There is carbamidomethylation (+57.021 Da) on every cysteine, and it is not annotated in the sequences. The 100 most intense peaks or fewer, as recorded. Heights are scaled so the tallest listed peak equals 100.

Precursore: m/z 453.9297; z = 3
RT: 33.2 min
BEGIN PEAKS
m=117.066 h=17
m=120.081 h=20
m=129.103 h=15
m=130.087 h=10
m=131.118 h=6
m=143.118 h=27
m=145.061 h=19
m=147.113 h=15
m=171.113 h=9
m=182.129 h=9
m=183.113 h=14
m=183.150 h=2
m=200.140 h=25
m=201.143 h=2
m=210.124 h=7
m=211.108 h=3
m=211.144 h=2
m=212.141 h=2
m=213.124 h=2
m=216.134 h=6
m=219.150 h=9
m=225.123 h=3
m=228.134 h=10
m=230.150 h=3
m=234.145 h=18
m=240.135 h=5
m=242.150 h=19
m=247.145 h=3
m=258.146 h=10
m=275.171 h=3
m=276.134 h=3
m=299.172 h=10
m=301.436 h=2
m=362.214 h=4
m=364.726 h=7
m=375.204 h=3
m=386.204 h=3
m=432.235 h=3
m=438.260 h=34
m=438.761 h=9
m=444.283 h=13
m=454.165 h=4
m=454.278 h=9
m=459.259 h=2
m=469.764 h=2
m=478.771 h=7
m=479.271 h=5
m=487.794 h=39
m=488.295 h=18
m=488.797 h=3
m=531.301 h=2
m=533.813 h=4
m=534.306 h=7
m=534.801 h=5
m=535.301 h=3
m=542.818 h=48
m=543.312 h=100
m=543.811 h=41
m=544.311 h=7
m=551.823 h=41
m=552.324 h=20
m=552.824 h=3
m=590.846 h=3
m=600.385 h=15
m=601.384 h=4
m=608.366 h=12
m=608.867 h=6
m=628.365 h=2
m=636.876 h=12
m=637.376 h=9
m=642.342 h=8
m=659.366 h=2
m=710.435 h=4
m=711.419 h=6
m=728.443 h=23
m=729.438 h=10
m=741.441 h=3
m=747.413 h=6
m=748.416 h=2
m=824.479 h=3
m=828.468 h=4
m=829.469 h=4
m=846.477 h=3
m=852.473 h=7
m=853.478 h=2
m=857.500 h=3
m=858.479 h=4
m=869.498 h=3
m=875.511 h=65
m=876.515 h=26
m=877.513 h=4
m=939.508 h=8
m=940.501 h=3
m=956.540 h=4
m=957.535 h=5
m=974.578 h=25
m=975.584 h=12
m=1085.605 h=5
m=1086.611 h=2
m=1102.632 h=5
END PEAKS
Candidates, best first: {"SGIQVFQRPLSK": "secure, 99%"}
PTMs: none
Chemical formula: C61H102N18O17
Theoretical neutral mass: 1358.7670 Da
Cleavages seen: 10 of 11
Source protein: Alpha-galactosidase (naga, A0A0R4IJL2)
Position in protein: 323-334
Protein's organism: Danio rerio
Peaks accounted for:
147.113  y1
234.145  y2
444.283  y4
600.385  y5
728.443  y6
364.726  y6 2+
875.511  y7
438.260  y7 2+
974.578  y8
487.794  y8 2+
1102.632  y9
551.823  y9 2+
608.366  y10 2+
636.876  y11 2+
145.061  b2
258.146  b3
386.204  b4
129.103  y1-H2O
130.087  y1-NH3
216.134  y2-H2O
710.435  y6-H2O
711.419  y6-NH3
857.500  y7-H2O
858.479  y7-NH3
1085.605  y9-NH3
542.818  y9-H2O 2+
543.312  y9-NH3 2+
628.365  y11-NH3 2+
240.135  b3-H2O
117.066  a2
230.150  a3
143.118  internal-GI-CO
171.113  internal-GI
183.150  internal-PL-CO
200.140  internal-QV-CO
211.144  internal-PL
219.150  internal-VF-CO
228.134  internal-QV
242.150  internal-IQ
247.145  internal-VF
276.134  internal-FQ
299.172  internal-GIQ
375.204  internal-QVF
432.235  internal-FQR
454.278  internal-RPLS
531.301  internal-VFQR
120.081  imm F
201.143  internal-QV-CO isotope
438.761  y7 2+ isotope
488.295  y8 2+ isotope
488.797  y8 2+ 2nd isotope
543.811  y9-NH3 2+ isotope
544.311  y9-NH3 2+ 2nd isotope
552.324  y9 2+ isotope
552.824  y9 2+ 2nd isotope
601.384  y5 isotope
608.867  y10 2+ isotope
637.376  y11 2+ isotope
876.515  y7 isotope
877.513  y7 2nd isotope
975.584  y8 isotope
1086.611  y9-NH3 isotope

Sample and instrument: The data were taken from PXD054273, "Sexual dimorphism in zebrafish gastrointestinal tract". The sample was sourced from Danio rerio. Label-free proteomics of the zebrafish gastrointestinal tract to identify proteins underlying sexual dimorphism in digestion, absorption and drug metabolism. Experimental condition: material: gastrointestinal tract. The digest was prepared with trypsin. Spectra were acquired by HCD fragmentation; the instrument was Q Exactive HF.